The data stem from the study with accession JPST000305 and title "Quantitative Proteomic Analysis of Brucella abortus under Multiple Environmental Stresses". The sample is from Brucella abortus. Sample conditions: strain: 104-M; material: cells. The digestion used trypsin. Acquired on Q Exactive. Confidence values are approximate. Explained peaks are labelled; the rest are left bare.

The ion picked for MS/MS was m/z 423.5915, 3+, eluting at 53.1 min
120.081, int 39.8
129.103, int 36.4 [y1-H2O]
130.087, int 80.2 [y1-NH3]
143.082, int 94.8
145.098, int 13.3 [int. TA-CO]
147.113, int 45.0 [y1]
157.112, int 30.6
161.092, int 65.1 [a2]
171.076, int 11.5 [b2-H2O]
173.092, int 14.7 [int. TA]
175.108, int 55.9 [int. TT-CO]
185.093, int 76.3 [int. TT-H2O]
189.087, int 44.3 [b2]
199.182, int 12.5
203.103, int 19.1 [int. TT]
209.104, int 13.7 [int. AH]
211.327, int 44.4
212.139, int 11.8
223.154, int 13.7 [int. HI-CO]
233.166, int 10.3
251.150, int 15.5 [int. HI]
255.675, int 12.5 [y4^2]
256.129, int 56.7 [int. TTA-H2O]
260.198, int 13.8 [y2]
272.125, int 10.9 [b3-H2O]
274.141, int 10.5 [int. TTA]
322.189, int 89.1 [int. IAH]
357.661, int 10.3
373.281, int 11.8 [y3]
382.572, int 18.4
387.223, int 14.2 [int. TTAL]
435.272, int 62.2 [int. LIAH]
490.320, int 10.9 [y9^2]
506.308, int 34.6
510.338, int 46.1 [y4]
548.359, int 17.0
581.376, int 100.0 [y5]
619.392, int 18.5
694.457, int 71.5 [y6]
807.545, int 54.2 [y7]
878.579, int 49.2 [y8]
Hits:
1. STTTALIAHIIK 0.99
Modifications: none; Chemical formula: C57H101N15O17; Bonds covered: 10 of 11; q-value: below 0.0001; Source protein: UDP-N-acetylmuramoylalanine--D-glutamate ligase (murD, Q57C76); Protein positions: 126-137; Measured neutral mass: 1267.753 Da